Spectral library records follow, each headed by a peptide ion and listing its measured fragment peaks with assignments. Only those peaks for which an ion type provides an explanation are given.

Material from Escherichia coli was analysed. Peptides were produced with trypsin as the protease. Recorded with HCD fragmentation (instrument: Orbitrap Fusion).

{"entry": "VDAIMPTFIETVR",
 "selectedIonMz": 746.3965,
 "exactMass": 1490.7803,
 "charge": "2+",
 "peaks": {"157.133": [15, "internal AI-CO"], "159.076": [5, "internal DA-CO"], "175.118": [18, "y1"], "185.128": [8, "internal AI"], "187.071": [7, "internal DA"], "187.107": [8, "a2"], "201.123": [8, "internal TV"], "215.102": [38, "b2"], "286.139": [88, "b3"], "300.155": [27, "internal DAI"], "371.228": [26, "a4"], "375.235": [7, "y3"], "399.223": [17, "b4"], "431.196": [10, "internal DAIM"], "617.362": [4, "y5"], "764.429": [5, "y6"], "865.477": [6, "y7"], "962.528": [100, "y8"], "1093.568": [35, "y9"], "1206.652": [6, "y10"]}}
Probability correct: 0.99

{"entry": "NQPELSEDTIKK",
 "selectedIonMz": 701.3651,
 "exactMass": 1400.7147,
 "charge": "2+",
 "peaks": {"129.102": [19, "y1-H2O"], "147.112": [12, "y1"], "215.113": [8, "a2"], "225.098": [38, "b2-H2O"], "226.082": [70, "b2-NH3"], "243.108": [92, "b2"], "275.207": [11, "y2"], "340.186": [10, "internal PEL"], "489.338": [9, "y4"], "580.313": [22, "y10^2"], "580.815": [31, "y10^2 isotope"], "820.441": [12, "y7"], "933.523": [12, "y8"], "1159.617": [73, "y10"], "1160.620": [86, "y10 isotope"], "1161.624": [100, "y10 2nd isotope"]}}
Probability correct: 0.99

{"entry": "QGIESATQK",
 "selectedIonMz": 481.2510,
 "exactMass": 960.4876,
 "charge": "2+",
 "peaks": {"101.071": [22, "a1"], "102.055": [28, "immonium E"], "129.102": [77, "y1-H2O"], "130.086": [14, "y1-NH3"], "147.112": [39, "y1"], "168.076": [12, "b2-H2O"], "169.060": [10, "b2-NH3"], "186.087": [18, "b2"], "258.144": [15, "y2-NH3"], "275.171": [13, "y2"], "282.144": [23, "b3-NH3"], "299.170": [13, "b3"], "376.218": [17, "y3"], "447.256": [15, "y4"], "472.245": [100, "parent-H2O^2"], "534.287": [68, "y5"], "568.273": [7, "b6-H2O"], "645.319": [18, "y6-H2O"], "663.329": [39, "y6"], "776.410": [13, "y7"]}}
Probability correct: 0.99

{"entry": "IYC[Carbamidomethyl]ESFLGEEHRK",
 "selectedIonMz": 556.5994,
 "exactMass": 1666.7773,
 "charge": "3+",
 "peaks": {"147.113": [15, "y1"], "249.159": [100, "a2"], "277.154": [23, "b2"], "377.112": [13, "internal C[Carbamidomethyl]ES"], "440.273": [12, "y3"], "569.313": [12, "y4"], "616.306": [11, "y10^2"], "616.808": [12, "y10^2 isotope"], "617.310": [15, "y10^2 2nd isotope"], "687.813": [8, "y11-NH3^2"], "696.322": [59, "y11^2"], "696.823": [75, "y11^2 isotope"], "697.324": [89, "y11^2 2nd isotope"], "755.378": [34, "y6"], "777.853": [31, "y12^2"], "778.354": [50, "y12^2 isotope"], "778.855": [53, "y12^2 2nd isotope"], "868.461": [11, "y7"], "1015.530": [7, "y8"], "1102.560": [12, "y9"]}}
Probability correct: 0.98